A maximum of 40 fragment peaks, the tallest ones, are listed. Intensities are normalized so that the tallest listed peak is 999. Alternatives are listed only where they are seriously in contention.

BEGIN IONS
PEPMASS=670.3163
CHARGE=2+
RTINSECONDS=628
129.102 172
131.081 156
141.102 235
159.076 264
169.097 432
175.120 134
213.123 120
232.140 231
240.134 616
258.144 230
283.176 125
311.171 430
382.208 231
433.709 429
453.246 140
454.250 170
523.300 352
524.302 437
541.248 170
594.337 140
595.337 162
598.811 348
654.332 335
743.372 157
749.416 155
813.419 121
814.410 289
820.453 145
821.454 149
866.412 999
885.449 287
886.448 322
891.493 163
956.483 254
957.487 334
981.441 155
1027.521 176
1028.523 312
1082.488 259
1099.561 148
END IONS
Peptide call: SAVTDPDLGHDGR
Confidence in the match: confident, 99%
Lower-ranked matches: none close
PTMs: none
Formula: C54H86N18O22
Mass error: +1.2 ppm
Intensity explained: 38%
Source protein: Protein ITPRID2 (Itprid2, Q922B9)
Position in protein: 409-421
Organism: Mus musculus
Labelled peaks:
175.120: y1
232.140: y2
541.248: y5
654.332: y6
866.412: y8
433.709: y8^2
981.441: y9
1082.488: y10
159.076: b2
258.144: b3
240.134: b3-H2O
131.081: a2

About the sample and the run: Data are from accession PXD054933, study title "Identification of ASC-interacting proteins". Origin (species): Mus musculus. The sample: material: bone marrow-derived macrophages; genotype: wild type; treatment: LPS plus ATP; dose: LPS 500 ng/mL, ATP 5 mM; extract: anti-ASC immunoprecipitation. Digest: trypsin. Which instrument and fragmentation? Q Exactive HF and HCD.